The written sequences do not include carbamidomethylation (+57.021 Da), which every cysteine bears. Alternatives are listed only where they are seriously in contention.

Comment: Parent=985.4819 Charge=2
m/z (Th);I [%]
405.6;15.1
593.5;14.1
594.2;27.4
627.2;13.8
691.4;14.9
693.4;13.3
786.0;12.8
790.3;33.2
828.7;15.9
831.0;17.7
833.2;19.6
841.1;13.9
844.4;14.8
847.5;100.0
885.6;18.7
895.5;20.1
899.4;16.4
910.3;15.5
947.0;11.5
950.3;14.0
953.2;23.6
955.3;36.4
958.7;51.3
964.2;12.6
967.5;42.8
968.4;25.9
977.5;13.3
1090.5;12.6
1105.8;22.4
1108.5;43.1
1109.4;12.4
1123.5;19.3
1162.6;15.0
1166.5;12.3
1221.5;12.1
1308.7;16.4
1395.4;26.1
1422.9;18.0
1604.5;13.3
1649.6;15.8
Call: ALTM(ox)AASSINFGPVSEGSSK (99%)
Calculated mass: 1968.9463 Da; Precursor error: +1.5 ppm; Explained intensity: 43%; Bonds covered: 10 of 19; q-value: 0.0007; From protein: Peptidase A1 domain-containing protein (M408DRAFT_177621, A0A0C2WKB8); Precursor neutral mass: 1968.949 Da; Order taken from the database: L2-A6, N10-F11, S15-G17, S18-K20
Peak annotations: {"594.2": "y6+", "693.4": "y7+", "790.3": "y8+", "844.4": "b9-H2O+", "847.5": "y9+", "950.3": "y19++", "1090.5": "y11-H2O+", "1108.5": "y11+", "1109.4": "y11+ M+1", "1123.5": "b11+", "1162.6": "b12-H2O+", "1221.5": "y12+", "1308.7": "y13+", "1395.4": "y14+", "1649.6": "b17+"}

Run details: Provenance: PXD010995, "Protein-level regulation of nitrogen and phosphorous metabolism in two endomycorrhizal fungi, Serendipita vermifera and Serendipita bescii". Sampled organism(s): Serendipita vermifera MAFF 305830. Sample conditions: method: 2D LC-MS/MS, LTQ Orbitrap. The enzyme used for digestion was trypsin. Fragment masses are of low resolution, good to about 0.5 m/z.